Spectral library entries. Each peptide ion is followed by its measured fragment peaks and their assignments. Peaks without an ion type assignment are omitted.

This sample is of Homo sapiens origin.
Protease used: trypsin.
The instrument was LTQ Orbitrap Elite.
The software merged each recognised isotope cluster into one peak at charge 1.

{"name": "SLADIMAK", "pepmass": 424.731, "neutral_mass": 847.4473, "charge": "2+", "mz_values": [129.103, 130.086, 147.113, 173.128, 201.123, 218.150, 272.160, 300.155, 349.191, 360.160, 431.198, 462.276, 577.302, 648.338], "intensity_values": [3, 2, 3, 100, 14, 9, 1, 9, 10, 2, 3, 8, 8, 63], "ion": ["y1-18", "y1-17", "y1", "a2", "b2", "y2", "b3", "int(LAD)", "y3", "int(DIM)", "int(ADIM)", "y4", "y5", "y6"]}
Conf.: almost certain, 99%